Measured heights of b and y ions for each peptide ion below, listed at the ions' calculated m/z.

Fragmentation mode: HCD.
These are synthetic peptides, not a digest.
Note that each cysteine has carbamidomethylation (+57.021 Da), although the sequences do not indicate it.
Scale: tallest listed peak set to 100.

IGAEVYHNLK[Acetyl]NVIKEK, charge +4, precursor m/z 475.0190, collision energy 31
> 147.113, 16 (y1)
> 171.113, 26 (b2)
> 242.150, 3 (b3)
> 276.155, 30 (y2)
> 404.250, 44 (y3)
> 450.779, 9 (y7++)
> 476.605, 4 (y11+++)
> 517.334, 61 (y4)
> 552.642, 13 (y13+++)
> 564.343, 15 (y9++)
> 576.321, 5 (y14+++)
> 595.328, 30 (y15+++)
> 616.403, 19 (y5)
> 632.872, 75 (y10++)
> 714.404, 100 (y11++)
> 730.446, 52 (y6)
> 763.938, 82 (y12++)
> 828.459, 82 (y13++)
> 884.426, 17 (b8)
> 900.551, 16 (y7)
> 1013.635, 11 (y8)
> 1127.678, 30 (y9)

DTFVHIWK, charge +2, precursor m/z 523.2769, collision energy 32
> 147.113, 44 (y1)
> 217.082, 60 (b2)
> 292.171, 22 (y4++)
> 333.192, 87 (y2)
> 341.705, 10 (y5++)
> 364.150, 19 (b3)
> 415.240, 55 (y6++)
> 446.276, 42 (y3)
> 463.219, 7 (b4)
> 465.763, 23 (y7++)
> 583.335, 100 (y4)
> 600.278, 49 (b5)
> 682.404, 93 (y5)
> 713.362, 30 (b6)
> 829.472, 86 (y6)

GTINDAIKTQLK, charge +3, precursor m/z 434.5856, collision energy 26
> 147.113, 5 (y1)
> 159.076, 14 (b2)
> 260.197, 3 (y2)
> 309.203, 2 (y5++)
> 365.745, 2 (y6++)
> 386.203, 1 (b4)
> 388.255, 2 (y3)
> 401.263, 8 (y7++)
> 458.777, 11 (y8++)
> 489.303, 12 (y4)
> 515.798, 80 (y9++)
> 521.780, 1 (b10++)
> 572.340, 100 (y10++)
> 617.398, 15 (y5)
> 622.864, 2 (y11++)
> 730.482, 9 (y6)
> 801.519, 7 (y7)
> 916.546, 9 (y8)
> 1030.589, 4 (y9)
> 1042.553, 1 (b10)

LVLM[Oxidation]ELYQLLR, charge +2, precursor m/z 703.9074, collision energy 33
> 175.119, 34 (y1)
> 213.160, 82 (b2)
> 288.203, 18 (y2)
> 326.244, 17 (b3)
> 401.287, 19 (y3)
> 473.279, 6 (b4)
> 529.346, 32 (y4)
> 541.289, 8 (y8++)
> 597.831, 6 (y9++)
> 602.322, 6 (b5)
> 692.409, 79 (y5)
> 715.406, 1 (b6)
> 805.493, 54 (y6)
> 934.536, 100 (y7)
> 1081.571, 28 (y8)
> 1194.655, 20 (y9)
> 1293.724, 2 (y10)

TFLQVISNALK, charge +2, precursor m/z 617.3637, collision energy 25
> 147.113, 12 (y1)
> 249.123, 100 (b2)
> 260.197, 8 (y2)
> 331.234, 4 (y3)
> 362.207, 39 (b3)
> 436.764, 8 (y8++)
> 445.277, 11 (y4)
> 490.266, 32 (b4)
> 493.306, 48 (y9++)
> 532.309, 47 (y5)
> 566.840, 4 (y10++)
> 589.334, 32 (b5)
> 645.393, 96 (y6)
> 702.419, 11 (b6)
> 744.461, 94 (y7)
> 789.451, 1 (b7)
> 872.520, 82 (y8)
> 974.531, 6 (b9)
> 985.604, 73 (y9)
> 1087.615, 4 (b10)
> 1132.672, 2 (y10)

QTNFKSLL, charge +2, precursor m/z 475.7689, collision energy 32
> 132.102, 100 (y1)
> 230.114, 14 (b2)
> 245.186, 24 (y2)
> 410.222, 10 (b7++)
> 460.313, 42 (y4)
> 607.381, 19 (y5)
> 706.352, 6 (b6)
> 721.424, 16 (y6)

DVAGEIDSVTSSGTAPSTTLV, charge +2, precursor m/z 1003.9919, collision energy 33
> 118.086, 3 (y1)
> 215.103, 37 (b2)
> 231.170, 35 (y2)
> 286.140, 44 (b3)
> 332.218, 5 (y3)
> 343.161, 31 (b4)
> 433.266, 4 (y4)
> 472.204, 65 (b5)
> 585.288, 29 (b6)
> 617.350, 100 (y6)
> 688.388, 15 (y7)
> 700.315, 13 (b7)
> 787.347, 17 (b8)
> 846.457, 4 (y9)
> 886.415, 15 (b9)
> 987.463, 9 (b10)

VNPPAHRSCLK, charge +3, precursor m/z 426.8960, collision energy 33
> 147.113, 5 (y1)
> 214.119, 18 (b2)
> 260.197, 2 (y2)
> 400.713, 7 (y6++)
> 420.228, 1 (y3)
> 436.232, 7 (y7++)
> 484.758, 89 (y8++)
> 507.260, 2 (y4)
> 533.285, 100 (y9++)
> 590.306, 5 (y10++)
> 663.361, 3 (y5)
> 800.420, 6 (y6)
> 871.457, 9 (y7)
> 968.509, 23 (y8)

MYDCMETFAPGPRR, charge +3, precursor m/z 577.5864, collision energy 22
> 291.677, 1 (y5++)
> 295.111, 13 (b2)
> 327.196, 1 (y6++)
> 410.138, 5 (b3)
> 451.254, 3 (y8++)
> 515.775, 7 (y9++)
> 570.169, 1 (b4)
> 581.295, 11 (y10++)
> 661.311, 22 (y11++)
> 718.824, 100 (y12++)
> 800.356, 40 (y13++)

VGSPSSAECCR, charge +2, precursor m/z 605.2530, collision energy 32
> 157.097, 22 (b2)
> 175.119, 3 (y1)
> 244.129, 9 (b3)
> 335.150, 4 (y2)
> 435.166, 1 (y7++)
> 483.692, 100 (y8++)
> 495.180, 11 (y3)
> 527.208, 17 (y9++)
> 624.223, 17 (y4)
> 695.260, 17 (y5)
> 782.292, 36 (y6)
> 869.324, 40 (y7)
> 966.377, 35 (y8)
> 1053.409, 6 (y9)
> 1110.430, 12 (y10)

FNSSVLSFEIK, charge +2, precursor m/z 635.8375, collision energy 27
> 147.113, 12 (y1)
> 260.197, 19 (y2)
> 262.119, 100 (b2)
> 349.151, 20 (b3)
> 389.239, 9 (y3)
> 436.183, 4 (b4)
> 535.251, 4 (b5)
> 536.308, 14 (y4)
> 562.303, 3 (y10++)
> 623.340, 53 (y5)
> 648.335, 2 (b6)
> 736.424, 88 (y6)
> 835.492, 39 (y7)
> 922.524, 38 (y8)
> 1009.556, 96 (y9)
> 1123.599, 17 (y10)